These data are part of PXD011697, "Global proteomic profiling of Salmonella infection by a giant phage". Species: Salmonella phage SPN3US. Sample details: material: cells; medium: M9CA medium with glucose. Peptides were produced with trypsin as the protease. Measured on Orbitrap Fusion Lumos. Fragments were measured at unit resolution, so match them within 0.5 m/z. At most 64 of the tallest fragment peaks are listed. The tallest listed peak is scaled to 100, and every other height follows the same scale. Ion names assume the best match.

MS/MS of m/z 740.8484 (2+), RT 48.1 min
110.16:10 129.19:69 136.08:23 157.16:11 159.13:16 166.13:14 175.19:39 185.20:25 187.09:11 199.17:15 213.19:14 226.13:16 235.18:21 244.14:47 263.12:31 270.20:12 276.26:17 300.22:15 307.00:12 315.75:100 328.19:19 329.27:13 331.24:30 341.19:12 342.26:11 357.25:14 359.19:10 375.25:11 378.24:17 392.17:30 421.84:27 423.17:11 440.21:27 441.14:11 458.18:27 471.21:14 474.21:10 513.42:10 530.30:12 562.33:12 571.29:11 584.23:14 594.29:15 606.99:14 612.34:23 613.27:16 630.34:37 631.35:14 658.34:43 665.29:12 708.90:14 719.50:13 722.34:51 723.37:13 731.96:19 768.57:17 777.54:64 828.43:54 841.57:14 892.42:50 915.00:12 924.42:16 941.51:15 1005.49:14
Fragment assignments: 175.19 = y1 +R; 594.29 = y5; 665.29 = y6 +A; 722.34 = y7 +G; 892.42 = y9 +GI; 1005.49 = y10 +I; 244.14 = b2 +EN; 375.25 = b3 +M; 157.16 = y1-H2O; 226.13 = b2-H2O; 357.25 = b3-H2O; 458.18 = b4-H2O; 571.29 = b5-H2O; 731.96 = p-H2O^2+; 723.37 = y7 isotope
Peptide call: ENMTIGIGAGQM[Oxidation]SR
Chance of being right: 0.99
PTMs: oxidation on M12
Calculated monoisotopic mass: 1479.6810 Da
Error: +0.8 ppm
Cleavages seen: 8 of 13
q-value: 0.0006